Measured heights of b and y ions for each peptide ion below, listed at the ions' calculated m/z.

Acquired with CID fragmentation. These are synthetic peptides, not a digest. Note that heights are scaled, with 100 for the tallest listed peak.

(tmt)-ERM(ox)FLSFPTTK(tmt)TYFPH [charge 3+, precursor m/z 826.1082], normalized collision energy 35
253.130: 9% [y2]
359.213: 1% [b1]
400.198: 4% [y3]
505.271: 2% [b6++]
563.261: 2% [y4]
578.805: 5% [b7++]
612.335: 1% [y8++]
627.331: 1% [b8++]
660.861: 11% [y9++]
662.349: 6% [b3]
664.309: 5% [y5]
677.855: 1% [b9++]
728.379: 1% [b10++]
734.395: 5% [y10++]
777.911: 3% [y11++]
809.418: 3% [b4]
907.008: 10% [b11++]
907.988: 4% [y13++]
922.502: 2% [b5]
957.532: 7% [b12++]
981.505: 1% [y14++]
1009.534: 3% [b6]
1021.567: 4% [y6]
1039.063: 35% [b13++]
1059.556: 6% [y15++]
1112.597: 100% [b14++]
1122.615: 3% [y7]
1156.602: 7% [b7]
1161.124: 18% [b15++]
1223.662: 2% [y8]
1320.715: 4% [y9]

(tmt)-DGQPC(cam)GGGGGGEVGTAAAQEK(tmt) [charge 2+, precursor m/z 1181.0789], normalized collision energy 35
345.197: 19% [b1]
376.276: 27% [y1]
402.219: 5% [b2]
505.318: 18% [y2]
530.277: 63% [b3]
616.838: 6% [y10++]
627.330: 5% [b4]
633.377: 26% [y3]
645.349: 1% [y11++]
704.414: 43% [y4]
759.391: 8% [y15++]
775.451: 41% [y5]
787.361: 20% [b5]
844.382: 12% [b6]
846.488: 32% [y6]
867.918: 1% [y17++]
901.404: 20% [b7]
916.444: 38% [y18++]
947.536: 16% [y7]
958.425: 14% [b8]
980.473: 2% [y19++]
1004.557: 100% [y8]
1008.984: 6% [y20++]
1015.446: 10% [b9]
1072.468: 15% [b10]
1103.626: 57% [y9]
1129.489: 19% [b11]
1232.668: 13% [y10]
1258.532: 63% [b12]
1289.690: 18% [y11]
1346.711: 16% [y12]
1357.600: 63% [b13]
1403.733: 18% [y13]
1414.622: 16% [b14]
1460.754: 25% [y14]
1515.670: 21% [b15]
1517.776: 20% [y15]
1574.797: 37% [y16]
1586.707: 26% [b16]
1657.744: 31% [b17]
1728.781: 24% [b18]
1734.828: 6% [y17]
1831.881: 95% [y18]
1856.839: 17% [b19]
1985.882: 26% [b20]

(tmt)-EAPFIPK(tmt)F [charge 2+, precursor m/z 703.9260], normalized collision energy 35
359.213: 43% [b1]
430.250: 46% [b2]
523.344: 3% [y2]
524.823: 1% [y7++]
527.303: 3% [b3]
620.397: 100% [y3]
621.387: 75% [b7++]
674.371: 27% [b4]
733.481: 10% [y4]
787.455: 47% [b5]
880.549: 4% [y5]
884.508: 1% [b6]
977.602: 53% [y6]
1048.639: 18% [y7]

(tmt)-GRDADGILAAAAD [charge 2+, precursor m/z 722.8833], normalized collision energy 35
287.192: 2% [b1]
401.206: 3% [b6++]
418.193: 1% [y5]
443.293: 4% [b2]
457.748: 5% [b7++]
514.290: 21% [b8++]
531.277: 1% [y6]
549.809: 41% [b9++]
558.320: 12% [b3]
579.791: 1% [y12++]
585.327: 75% [b10++]
620.846: 100% [b11++]
629.357: 3% [b4]
644.361: 3% [y7]
656.365: 75% [b12++]
701.383: 17% [y8]
744.384: 28% [b5]
801.405: 4% [b6]
887.447: 4% [y10]
914.489: 6% [b7]
1027.573: 6% [b8]
1098.610: 5% [b9]
1158.575: 1% [y12]
1169.648: 4% [b10]
1240.685: 1% [b11]

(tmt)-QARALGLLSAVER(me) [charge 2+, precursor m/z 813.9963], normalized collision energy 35
318.177: 4% [y2]
344.703: 14% [y6++]
358.229: 13% [b1]
401.245: 10% [y7++]
413.758: 16% [b6++]
417.246: 3% [y3]
429.266: 14% [b2]
470.301: 10% [b7++]
486.298: 5% [y9++]
488.283: 7% [y4]
521.816: 8% [y10++]
526.843: 21% [b8++]
570.359: 21% [b9++]
575.315: 12% [y5]
585.367: 26% [b3]
599.867: 12% [y11++]
605.877: 58% [b10++]
635.385: 16% [y12++]
655.411: 64% [b11++]
656.404: 24% [b4]
688.399: 13% [y6]
719.933: 100% [b12++]
769.488: 21% [b5]
801.483: 11% [y7]
826.510: 5% [b6]
858.504: 17% [y8]
939.594: 11% [b7]
971.588: 13% [y9]
1042.625: 35% [y10]
1052.678: 17% [b8]
1139.710: 15% [b9]
1198.727: 3% [y11]
1210.747: 13% [b10]
1269.764: 7% [y12]
1309.815: 21% [b11]
1438.858: 80% [b12]

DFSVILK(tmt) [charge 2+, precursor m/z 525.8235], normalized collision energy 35
263.103: 5% [b2]
350.135: 6% [b3]
351.260: 2% [y4++]
376.276: 94% [y1]
394.776: 7% [y5++]
449.203: 28% [b4]
468.310: 2% [y6++]
489.360: 100% [y2]
562.287: 57% [b5]
602.444: 98% [y3]
675.371: 54% [b6]
701.512: 9% [y4]
788.544: 7% [y5]

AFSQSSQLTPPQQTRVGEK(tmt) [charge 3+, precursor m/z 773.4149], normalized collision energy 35
376.276: 1% [y1]
409.258: 1% [y5++]
459.782: 1% [y6++]
562.340: 1% [y3]
684.893: 100% [y10++]
735.417: 28% [y11++]
736.326: 6% [b7]
791.959: 10% [y12++]
829.418: 1% [b15++]
849.410: 4% [b8]
855.989: 4% [y13++]
878.952: 1% [b16++]
899.505: 6% [y14++]
943.021: 5% [y15++]
950.458: 10% [b9]
1050.566: 2% [y17++]

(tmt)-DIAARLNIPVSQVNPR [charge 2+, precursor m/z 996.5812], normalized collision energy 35
345.197: 2% [b1]
458.281: 1% [b2]
529.318: 2% [b3]
600.355: 1% [b4]
700.374: 1% [y6]
732.426: 1% [y13++]
754.443: 3% [b12++]
756.457: 1% [b5]
767.944: 2% [y14++]
803.978: 3% [b13++]
824.486: 100% [y15++]
860.999: 9% [b14++]
896.495: 12% [y8]
909.525: 3% [b15++]
983.584: 1% [b7]
1009.579: 3% [y9]
1096.668: 3% [b8]
1123.622: 4% [y10]
1236.706: 6% [y11]
1292.789: 1% [b10]
1507.879: 1% [b12]
1606.948: 1% [b13]
1720.991: 3% [b14]
1818.043: 1% [b15]

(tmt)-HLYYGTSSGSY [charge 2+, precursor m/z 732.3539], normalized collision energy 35
269.113: 4% [y2]
326.135: 2% [y3]
367.229: 4% [b1]
413.167: 5% [y4]
432.234: 4% [b5++]
480.313: 11% [b2]
482.758: 8% [b6++]
500.199: 7% [y5]
526.274: 8% [b7++]
569.790: 6% [b8++]
598.301: 15% [b9++]
601.246: 5% [y6]
641.817: 100% [b10++]
643.377: 39% [b3]
658.268: 10% [y7]
806.440: 29% [b4]
821.331: 22% [y8]
863.461: 10% [b5]
964.509: 26% [b6]
984.395: 7% [y9]
1051.541: 18% [b7]
1097.479: 3% [y10]
1138.573: 7% [b8]
1195.594: 4% [b9]

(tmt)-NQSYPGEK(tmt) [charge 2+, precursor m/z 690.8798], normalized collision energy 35
344.213: 12% [b1]
376.276: 18% [y1]
472.272: 17% [b2]
505.318: 4% [y2]
559.304: 26% [b3]
562.340: 6% [y3]
659.393: 100% [y4]
722.367: 42% [b4]
819.420: 2% [b5]
822.456: 19% [y5]
876.441: 2% [b6]
909.488: 19% [y6]
1005.484: 14% [b7]
1037.547: 6% [y7]

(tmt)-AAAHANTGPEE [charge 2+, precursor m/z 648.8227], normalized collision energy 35
277.103: 3% [y2]
301.207: 1% [b1]
326.192: 2% [b5++]
372.244: 3% [b2]
374.156: 29% [y3]
383.214: 4% [b6++]
427.686: 1% [y8++]
431.177: 22% [y4]
433.738: 12% [b7++]
443.282: 8% [b3]
462.248: 19% [b8++]
463.204: 7% [y9++]
510.775: 8% [b9++]
532.225: 21% [y5]
575.296: 100% [b10++]
580.340: 44% [b4]
717.305: 7% [y7]
765.421: 36% [b6]
854.364: 4% [y8]
866.468: 17% [b7]
923.490: 37% [b8]
925.401: 8% [y9]
996.438: 1% [y10]

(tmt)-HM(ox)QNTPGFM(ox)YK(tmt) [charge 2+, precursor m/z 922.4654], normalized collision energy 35
376.276: 1% [y1]
857.414: 3% [b5]
890.464: 100% [y5]
987.517: 3% [y6]